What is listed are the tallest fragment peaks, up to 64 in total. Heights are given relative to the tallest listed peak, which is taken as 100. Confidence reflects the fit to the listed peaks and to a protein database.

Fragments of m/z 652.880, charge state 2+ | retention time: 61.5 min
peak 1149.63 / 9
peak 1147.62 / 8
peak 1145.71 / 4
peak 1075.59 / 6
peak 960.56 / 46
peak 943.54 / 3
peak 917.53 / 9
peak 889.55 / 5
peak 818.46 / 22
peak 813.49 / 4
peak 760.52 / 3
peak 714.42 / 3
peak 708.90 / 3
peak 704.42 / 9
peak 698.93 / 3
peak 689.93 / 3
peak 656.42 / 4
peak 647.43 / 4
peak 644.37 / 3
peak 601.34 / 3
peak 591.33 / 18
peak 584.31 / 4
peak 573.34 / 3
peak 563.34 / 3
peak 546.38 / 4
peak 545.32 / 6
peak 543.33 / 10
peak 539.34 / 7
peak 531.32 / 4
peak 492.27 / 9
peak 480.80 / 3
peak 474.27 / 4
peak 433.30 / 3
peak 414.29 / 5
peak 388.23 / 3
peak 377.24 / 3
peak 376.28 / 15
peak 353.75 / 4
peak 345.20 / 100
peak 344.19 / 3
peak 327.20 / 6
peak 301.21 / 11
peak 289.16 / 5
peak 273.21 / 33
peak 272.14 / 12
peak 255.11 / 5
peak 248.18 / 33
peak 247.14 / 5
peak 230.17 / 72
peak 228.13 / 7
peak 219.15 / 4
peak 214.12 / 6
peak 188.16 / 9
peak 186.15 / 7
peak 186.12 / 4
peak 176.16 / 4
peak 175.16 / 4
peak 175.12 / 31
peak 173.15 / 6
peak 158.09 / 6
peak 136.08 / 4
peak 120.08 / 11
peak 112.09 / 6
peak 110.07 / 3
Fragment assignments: y1 +R at 175.12, y2 +N at 289.16, y3 +V at 388.23, y5 +NV at 601.34, y6 +I at 714.42, y7 +V at 813.49, y8 +F at 960.56, b1 +(+229.16)-N(+0.98) at 345.20, b2 +F at 492.27, b3 +V at 591.33, b4 +I at 704.42, b5 +N at 818.46, b6 +V at 917.53, y1-17 at 158.09, y2-17 at 272.14, y5-17 at 584.31, y8-17 at 943.54, a3 at 563.34, precursor-17(2+) at 644.37, int NV-28 at 186.12, int NV at 214.12, int FV-28 at 219.15, int IN at 228.13, int FV at 247.14, int VIN at 327.20, int FVIN at 474.27, imm R-17 at 112.09, imm F at 120.08, cleaved tag at 230.17
Match: (+229.16)-N(+0.98)FVINVVNR (99%)
Modifications: a TMT 6/10/11-plex tag on the N-terminus and deamidation on N1 | Explained intensity: 64% | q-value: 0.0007 | Source protein: Collagen alpha-2(VI) chain (COL6A2, P12110) | Protein's organism: Homo sapiens | Order not fixed by the main ion series: none

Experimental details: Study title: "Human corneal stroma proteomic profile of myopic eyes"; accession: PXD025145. Sampled organism(s): Homo sapiens. Proteolysis was carried out with trypsin. Acquired on Q Exactive with HCD.